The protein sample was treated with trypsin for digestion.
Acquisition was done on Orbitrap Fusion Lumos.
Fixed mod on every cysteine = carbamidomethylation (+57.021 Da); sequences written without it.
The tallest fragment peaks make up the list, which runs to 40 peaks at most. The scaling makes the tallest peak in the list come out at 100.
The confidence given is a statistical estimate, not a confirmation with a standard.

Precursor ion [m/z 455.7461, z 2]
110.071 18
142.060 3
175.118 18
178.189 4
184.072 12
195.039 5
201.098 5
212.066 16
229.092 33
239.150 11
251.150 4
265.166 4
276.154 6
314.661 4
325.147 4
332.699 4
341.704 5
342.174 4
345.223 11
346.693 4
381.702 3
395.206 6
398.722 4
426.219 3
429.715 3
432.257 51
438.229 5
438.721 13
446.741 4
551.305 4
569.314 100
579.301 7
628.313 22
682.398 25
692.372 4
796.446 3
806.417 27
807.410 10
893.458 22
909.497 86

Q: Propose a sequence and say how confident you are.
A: NNLHSGIR (prob. 99%)

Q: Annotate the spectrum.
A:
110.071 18 Imm-H
142.060 3 none
175.118 18 y1
178.189 4 none
184.072 12 none
195.039 5 none
201.098 5 a2
212.066 16 b2-NH3
229.092 33 b2
239.150 11 none
251.150 4 int(LH)
265.166 4 none
276.154 6 y5-H2O++
314.661 4 none
325.147 4 b3-NH3
332.699 4 y6-H2O++
341.704 5 y6++
342.174 4 b3
345.223 11 y3
346.693 4 none
381.702 3 none
395.206 6 int(LHSG)
398.722 4 y7++
426.219 3 none
429.715 3 none
432.257 51 y4
438.229 5 none
438.721 13 none
446.741 4 p-H2O++
551.305 4 y5-H2O
569.314 100 y5
579.301 7 none
628.313 22 none
682.398 25 y6
692.372 4 none
796.446 3 y7
806.417 27 none
807.410 10 none
893.458 22 none
909.497 86 none

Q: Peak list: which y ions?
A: y1, y3, y4, y5, y6 and y7.